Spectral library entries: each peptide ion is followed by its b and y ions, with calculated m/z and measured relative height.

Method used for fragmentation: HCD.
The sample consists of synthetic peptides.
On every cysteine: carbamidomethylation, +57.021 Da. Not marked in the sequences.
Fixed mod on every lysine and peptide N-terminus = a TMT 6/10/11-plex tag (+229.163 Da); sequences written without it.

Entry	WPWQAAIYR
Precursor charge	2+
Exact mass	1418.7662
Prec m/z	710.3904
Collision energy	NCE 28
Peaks
• (175.119, 13) (y1)
• (338.182, 2) (y2)
• (416.250, 89) (b1)
• (451.266, 2) (y3)
• (502.769, 6) (y8++)
• (522.303, 2) (y4)
• (593.341, 3) (y5)
• (699.382, 2) (b3)
• (721.399, 4) (y6)
• (827.440, 4) (b4)
• (898.477, 3) (b5)
• (907.478, 5) (y7)
• (969.514, 9) (b6)
• (1004.531, 100) (y8)
• (1082.599, 7) (b7)
• (1245.662, 6) (b8)
//

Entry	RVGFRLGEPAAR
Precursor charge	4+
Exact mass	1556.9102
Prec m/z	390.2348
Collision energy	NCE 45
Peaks
• (175.119, 100) (y1)
• (193.639, 10) (b1++)
• (207.627, 9) (y4++)
• (246.156, 21) (y2)
• (271.684, 4) (b3++)
• (282.515, 10) (b5+++)
• (317.193, 50) (y3)
• (339.217, 11) (b7+++)
• (345.218, 5) (b4++)
• (382.231, 8) (b8+++)
• (414.246, 52) (y4)
• (414.582, 11) (b9+++)
• (423.269, 4) (b5++)
• (508.322, 5) (b7++)
• (537.296, 5) (y10++)
• (600.310, 11) (y6)
• (689.430, 12) (b4)
• (713.394, 6) (y7)
//

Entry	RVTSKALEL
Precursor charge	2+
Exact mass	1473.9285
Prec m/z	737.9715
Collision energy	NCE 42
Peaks
• (132.102, 6) (y1)
• (261.145, 3) (y2)
• (386.271, 100) (b1)
• (485.340, 11) (b2)
• (515.842, 50) (b5++)
• (551.361, 95) (b6++)
• (586.387, 8) (b3)
• (607.903, 63) (b7++)
• (672.424, 94) (b8++)
• (673.419, 73) (b4)
• (802.524, 14) (y5)
• (889.556, 19) (y6)
• (990.603, 22) (y7)
• (1030.677, 11) (b5)
• (1089.672, 24) (y8)
//